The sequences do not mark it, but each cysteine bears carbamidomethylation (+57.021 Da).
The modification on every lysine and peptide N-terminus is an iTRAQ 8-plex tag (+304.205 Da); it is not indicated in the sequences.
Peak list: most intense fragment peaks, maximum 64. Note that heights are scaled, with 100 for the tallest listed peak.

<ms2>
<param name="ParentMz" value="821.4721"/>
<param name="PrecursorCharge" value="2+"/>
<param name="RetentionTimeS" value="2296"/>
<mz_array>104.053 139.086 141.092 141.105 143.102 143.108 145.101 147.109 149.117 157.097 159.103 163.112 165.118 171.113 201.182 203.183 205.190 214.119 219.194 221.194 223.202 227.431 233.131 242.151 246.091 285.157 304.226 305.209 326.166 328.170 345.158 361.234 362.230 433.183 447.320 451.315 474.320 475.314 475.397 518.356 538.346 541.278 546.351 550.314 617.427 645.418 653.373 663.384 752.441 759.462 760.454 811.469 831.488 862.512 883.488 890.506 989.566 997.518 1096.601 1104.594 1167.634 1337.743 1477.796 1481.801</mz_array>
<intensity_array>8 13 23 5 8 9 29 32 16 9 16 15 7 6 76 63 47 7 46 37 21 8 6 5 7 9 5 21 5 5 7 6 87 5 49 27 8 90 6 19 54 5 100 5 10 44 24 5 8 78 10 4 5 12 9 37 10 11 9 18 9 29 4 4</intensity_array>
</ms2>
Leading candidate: GLAVNMVDSK [0.99]
Mods: only the fixed ones; Elemental formula: C57[13C]14H124N18[15N]2O21S; Calculated monoisotopic mass: 1640.9381 Da; Mass error: -5.1 ppm; Matched intensity: 55%; Bond coverage: 9 of 9; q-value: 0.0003; Order not fixed by the main ion series: none
Assignments: {"104.05": "immonium M", "171.11": "AV internal", "214.12": "VN internal", "246.09": "NM internal", "305.21": "tag ion", "345.16": "VNM internal", "362.23": "b1", "447.32": "a2", "451.32": "y1", "475.31": "b2", "518.36": "a3", "538.35": "y2", "546.35": "b3", "617.43": "a4", "645.42": "b4", "653.37": "y3", "752.44": "y4", "759.46": "b5", "883.49": "y5", "890.51": "b6", "989.57": "b7", "997.52": "y6", "1096.60": "y7", "1104.59": "b8", "1167.63": "y8"}

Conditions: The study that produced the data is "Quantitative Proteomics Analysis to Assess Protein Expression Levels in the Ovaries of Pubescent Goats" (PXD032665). Sample: Capra hircus. Conditions of this sample: strain: Anhui white goat; material: ovary; itraq mix: prepubertal and pubertal ovaries. Peptides were generated by digestion with trypsin. The instrument was Q Exactive HF.